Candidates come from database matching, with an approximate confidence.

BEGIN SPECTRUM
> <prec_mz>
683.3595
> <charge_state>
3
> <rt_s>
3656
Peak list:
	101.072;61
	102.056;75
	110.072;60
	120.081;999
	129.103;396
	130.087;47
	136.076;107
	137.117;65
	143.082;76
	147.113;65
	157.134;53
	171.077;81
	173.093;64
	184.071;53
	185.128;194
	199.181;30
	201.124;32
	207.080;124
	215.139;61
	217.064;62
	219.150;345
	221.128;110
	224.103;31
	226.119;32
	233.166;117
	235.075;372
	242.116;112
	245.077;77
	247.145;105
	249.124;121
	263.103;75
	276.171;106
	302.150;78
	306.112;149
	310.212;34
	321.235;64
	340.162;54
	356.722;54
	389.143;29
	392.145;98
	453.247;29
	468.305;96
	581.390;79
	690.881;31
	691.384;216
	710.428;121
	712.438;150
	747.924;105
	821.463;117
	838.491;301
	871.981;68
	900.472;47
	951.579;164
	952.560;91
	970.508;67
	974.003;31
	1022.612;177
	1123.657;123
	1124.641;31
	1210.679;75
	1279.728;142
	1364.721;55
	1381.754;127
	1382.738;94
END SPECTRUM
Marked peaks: 185.128 = y1 | 321.235 = y2 | 468.305 = y3 | 581.390 = y4 | 710.428 = y5 | 838.491 = y6 | 951.579 = y7 | 1022.612 = y8 | 1123.657 = y9 | 1210.679 = y10 | 1381.754 = y12 | 691.384 = y12 2+ | 747.924 = y13 2+ | 821.463 = y14 2+ | 871.981 = y15 2+ | 235.075 = b2 | 306.112 = b3 | 1364.721 = y12-NH3 | 171.077 = b2-CH4SO | 217.064 = b2-H2O | 242.116 = b3-CH4SO | 207.080 = a2 | 173.093 = internal-AT | 221.128 = internal-TF-CO | 249.124 = internal-TF | 101.072 = immonium Q | 102.056 = immonium E | 120.081 = immonium F
Top hit: M[Oxidation]SATFIGNSTAIQELFK[Label:13C(6)15N(2)]R[Label:13C(6)15N(4)], 99%
Mods: oxidation on M1, a heavy SILAC label on K17 and a heavy SILAC label on R18
Molecular formula: C77[13C]12H144N18[15N]6O28S
Calculated monoisotopic mass: 2047.0527 Da
Precursor mass error: +1.9 ppm
Share of listed intensity explained: 60%
Cleavages seen: 15 of 17
Order taken from the database: M1-S2, G7-N8

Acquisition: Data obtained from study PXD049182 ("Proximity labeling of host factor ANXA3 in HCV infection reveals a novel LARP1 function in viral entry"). Recorded for this sample: organism: Homo sapiens; hepatitis C virus; strain: Huh7.5; material: cell lysate streptavidin pull-down; extract: biotinylated proteins, streptavidin enrichment, in-gel trypsin digest. Proteins were proteolysed with trypsin. For these measurements the instrument was Q Exactive and fragmentation was done by HCD.